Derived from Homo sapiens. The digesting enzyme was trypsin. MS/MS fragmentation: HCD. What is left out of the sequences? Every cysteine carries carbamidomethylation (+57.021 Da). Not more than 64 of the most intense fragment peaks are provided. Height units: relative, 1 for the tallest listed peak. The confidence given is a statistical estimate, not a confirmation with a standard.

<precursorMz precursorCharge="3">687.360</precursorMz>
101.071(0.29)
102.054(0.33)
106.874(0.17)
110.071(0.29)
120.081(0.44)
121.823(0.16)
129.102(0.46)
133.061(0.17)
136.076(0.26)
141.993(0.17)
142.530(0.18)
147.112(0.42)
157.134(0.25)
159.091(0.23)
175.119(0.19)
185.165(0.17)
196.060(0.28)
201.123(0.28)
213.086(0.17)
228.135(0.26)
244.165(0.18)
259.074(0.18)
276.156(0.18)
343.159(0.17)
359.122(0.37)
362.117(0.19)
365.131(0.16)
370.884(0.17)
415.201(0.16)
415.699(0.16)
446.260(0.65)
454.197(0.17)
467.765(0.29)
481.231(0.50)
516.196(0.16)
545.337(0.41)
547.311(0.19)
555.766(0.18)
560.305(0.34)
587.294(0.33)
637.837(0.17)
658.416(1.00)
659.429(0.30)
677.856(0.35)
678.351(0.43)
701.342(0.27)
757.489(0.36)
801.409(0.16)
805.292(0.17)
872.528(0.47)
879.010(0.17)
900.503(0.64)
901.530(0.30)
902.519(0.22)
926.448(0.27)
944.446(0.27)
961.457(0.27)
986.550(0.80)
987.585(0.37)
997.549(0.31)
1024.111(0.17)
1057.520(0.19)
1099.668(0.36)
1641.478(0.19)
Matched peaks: {"y1 +K": 147.112, "y2 +E": 276.156, "y4 +GL": 446.260, "y5 +V": 545.337, "y6 +L": 658.416, "y7 +V": 757.489, "y9 +ND": 986.550, "b8": 961.457, "b8^2": 481.231, "y1-H2O": 129.102, "b2-CH4SO": 213.086, "b2-H2O": 259.074, "b5-H2O": 587.294, "b6-H2O": 701.342, "b7-H2O^2": 415.201, "a1": 102.054, "internal-LND": 343.159, "Imm-Q": 101.071, "b7-H2O^2+i": 415.699}
Proposed peptides:
1. EM[Oxidation]SKLNQNLNDVLVGLEK (very likely, 90%)
Calculated mass: 2059.0620 Da; Explained intensity: 38%; Protein: Myc box-dependent-interacting protein 1 (BIN1, O00499); Precursor neutral mass: 2059.058 Da; Order not fixed by the main ion series: E1-N8, N10-D11, G15-L16